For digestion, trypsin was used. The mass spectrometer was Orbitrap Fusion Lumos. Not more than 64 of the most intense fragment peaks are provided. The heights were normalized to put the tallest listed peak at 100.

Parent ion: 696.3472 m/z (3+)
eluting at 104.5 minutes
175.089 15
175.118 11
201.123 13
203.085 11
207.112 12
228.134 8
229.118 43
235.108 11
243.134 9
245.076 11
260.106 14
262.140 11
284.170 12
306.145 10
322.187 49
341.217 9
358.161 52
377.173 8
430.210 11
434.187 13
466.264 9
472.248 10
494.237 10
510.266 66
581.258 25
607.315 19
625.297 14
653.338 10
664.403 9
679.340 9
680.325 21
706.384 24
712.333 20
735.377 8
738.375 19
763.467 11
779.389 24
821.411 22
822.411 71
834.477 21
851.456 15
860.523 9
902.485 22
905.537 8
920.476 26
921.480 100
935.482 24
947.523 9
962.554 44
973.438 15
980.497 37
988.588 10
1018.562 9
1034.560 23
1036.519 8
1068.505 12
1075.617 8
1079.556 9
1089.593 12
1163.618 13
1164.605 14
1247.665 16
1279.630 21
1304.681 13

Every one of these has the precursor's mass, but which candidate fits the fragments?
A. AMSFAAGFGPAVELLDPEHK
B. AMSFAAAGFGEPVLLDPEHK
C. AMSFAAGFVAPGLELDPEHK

A; AMSFAAGFGPAVELLDPEHK. Ion matches (b and y): 11 for A, 7 for B and 8 for C.

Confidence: very high, 99%
What each peak is: 175.089: a2, 203.085: b2, 207.112: y3²⁺, 284.170: y2, 510.266: y4, 625.297: y5, 738.375: y6, 851.456: y7, 980.497: y8, 1079.556: y9, 1247.665: y11, 1304.681: y12